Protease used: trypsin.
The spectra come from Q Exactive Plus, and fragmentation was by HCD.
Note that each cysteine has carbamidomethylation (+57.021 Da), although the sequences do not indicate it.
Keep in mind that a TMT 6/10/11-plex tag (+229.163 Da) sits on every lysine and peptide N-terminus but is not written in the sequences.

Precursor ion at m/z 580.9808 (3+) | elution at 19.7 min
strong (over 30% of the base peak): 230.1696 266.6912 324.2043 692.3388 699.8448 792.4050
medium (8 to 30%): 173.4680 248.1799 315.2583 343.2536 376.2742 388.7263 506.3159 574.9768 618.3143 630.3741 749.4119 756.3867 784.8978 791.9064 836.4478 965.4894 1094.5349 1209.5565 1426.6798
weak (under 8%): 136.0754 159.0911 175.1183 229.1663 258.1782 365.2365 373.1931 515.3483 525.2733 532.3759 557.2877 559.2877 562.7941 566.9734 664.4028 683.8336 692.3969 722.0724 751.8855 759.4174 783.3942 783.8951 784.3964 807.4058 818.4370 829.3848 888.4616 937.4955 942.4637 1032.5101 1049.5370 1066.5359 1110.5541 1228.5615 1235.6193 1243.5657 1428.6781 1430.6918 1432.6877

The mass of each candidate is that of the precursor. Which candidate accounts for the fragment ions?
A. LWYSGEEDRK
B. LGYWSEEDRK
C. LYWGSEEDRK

C; LYWGSEEDRK. Counting the matched b and y ions gives 14 for A, 12 for B and 18 for C.

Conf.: high, 99%
Ions assigned: Imm-Y 136.0754, Imm-W 159.0911, intact tag 230.1696, y2-NH3 2+ 258.1782, y2 2+ 266.6912, a1 315.2583, y3 2+ 324.2043, b1 343.2536, y1 376.2742, y4 2+ 388.7263, b2 506.3159, y2-NH3 515.3483, y7 2+ 525.2733, y2 532.3759, precursor-H2O 3+ 574.9768, y8 2+ 618.3143, y3-NH3 630.3741, a3 664.4028, b3 692.3969, y9 2+ 699.8448, b4 749.4119, y4-NH3 759.4174, b5-H2O 818.4370, b5 836.4478, y5-NH3 888.4616, a6 937.4955, b6 965.4894, y7-NH3 1032.5101, y7 1049.5370, a7 1066.5359, b7 1094.5349, b8 1209.5565, y8 1235.6193